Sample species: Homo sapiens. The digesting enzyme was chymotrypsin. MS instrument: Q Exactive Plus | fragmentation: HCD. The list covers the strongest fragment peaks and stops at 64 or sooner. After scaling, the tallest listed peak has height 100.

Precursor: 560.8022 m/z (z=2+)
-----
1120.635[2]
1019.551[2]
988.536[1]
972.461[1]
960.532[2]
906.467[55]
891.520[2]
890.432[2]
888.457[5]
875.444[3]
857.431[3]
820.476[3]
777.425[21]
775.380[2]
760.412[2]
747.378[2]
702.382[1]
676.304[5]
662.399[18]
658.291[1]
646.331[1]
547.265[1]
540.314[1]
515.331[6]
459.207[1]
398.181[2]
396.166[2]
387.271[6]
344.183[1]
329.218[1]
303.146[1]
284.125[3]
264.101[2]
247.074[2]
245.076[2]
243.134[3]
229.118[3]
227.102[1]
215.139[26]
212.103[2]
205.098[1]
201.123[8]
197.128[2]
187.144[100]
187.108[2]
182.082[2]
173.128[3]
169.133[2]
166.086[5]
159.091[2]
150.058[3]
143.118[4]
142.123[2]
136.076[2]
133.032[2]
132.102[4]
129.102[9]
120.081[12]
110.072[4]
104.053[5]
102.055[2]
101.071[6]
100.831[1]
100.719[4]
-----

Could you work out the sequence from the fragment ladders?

The precursor ion at m/z 560.8022 carries charge 2+, so its neutral mass is 1119.590 Da.

The y-ion series, read from the C-terminus, with a start of 19.018 (water plus a proton):
y1 132.102: +113.084 = L/I
y3 387.271: +255.169 = a gap (could be R + V, in either order)
y4 515.331: +128.060 = Q
y5 662.399: +147.068 = F
y6 777.425: +115.026 = D
y7 906.467: +129.042 = E
y8 1019.551: +113.084 = L/I
End of the y ladder to MH+: 101.05 = T

b ladder, starting at 1.007 for a proton, read from the N-terminus:
b2 215.139: +214.132 = a gap (could be L/I + T, in either order)
b3 344.183: +129.044 = E
b4 459.207: +115.024 = D
b 890.432: +431.225 = a gap of unknown composition
Last b ion to whole peptide (MH+, less water): 212.15 = a gap (could be L/I + V, in either order)

b 890.432 plus y 387.271 differs from the neutral mass plus two protons by 156.10 = R
b 890.432 plus y 132.102 differs from the neutral mass plus two protons by 99.07 = V

The assignment is TLEDFQRVL, and calculation gives its mass as 1119.592 Da. Caveat: nothing in these steps tells L from I.

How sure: 99%
Assigned peaks: imm Q (101.071), imm E (102.055), imm F (120.081), y1 (132.102), a2 (187.144), b2-H2O (197.128), b2 (215.139), int(LE) (243.134), int(ED) (245.076), b3 (344.183), y3 (387.271), b4 (459.207), y4 (515.331), int(DFQR) (547.265), y5 (662.399), y6 (777.425), y7-H2O (888.457), b7 (890.432), y7 (906.467), y8 (1019.551)